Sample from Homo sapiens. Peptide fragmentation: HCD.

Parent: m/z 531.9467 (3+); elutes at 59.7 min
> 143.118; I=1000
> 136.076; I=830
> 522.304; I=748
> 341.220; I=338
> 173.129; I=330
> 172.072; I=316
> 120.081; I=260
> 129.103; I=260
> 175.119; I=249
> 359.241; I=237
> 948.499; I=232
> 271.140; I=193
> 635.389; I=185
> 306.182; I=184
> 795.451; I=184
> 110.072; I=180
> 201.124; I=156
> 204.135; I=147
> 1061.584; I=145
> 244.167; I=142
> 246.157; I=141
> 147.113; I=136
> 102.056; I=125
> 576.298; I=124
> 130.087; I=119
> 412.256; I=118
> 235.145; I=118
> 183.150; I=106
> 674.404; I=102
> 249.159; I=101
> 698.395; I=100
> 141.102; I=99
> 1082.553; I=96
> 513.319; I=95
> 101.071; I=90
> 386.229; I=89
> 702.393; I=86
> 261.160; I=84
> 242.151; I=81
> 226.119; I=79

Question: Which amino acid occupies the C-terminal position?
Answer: Arginine (R).

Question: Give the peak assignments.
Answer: 101.071 = Imm-Q; 136.076 = Imm-Y; 172.072 = b2; 175.119 = y1; 246.157 = y2; 271.140 = b3; 341.220 = internal VLQ; 359.241 = y3; 522.304 = y4; 635.389 = y5; 1082.553 = y10

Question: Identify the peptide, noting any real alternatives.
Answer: GNVLQSSSDAIYLAR, 99%

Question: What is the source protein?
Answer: 3-ketoacyl-CoA thiolase, mitochondrial (ACAA2, P42765), residues 57 to 71.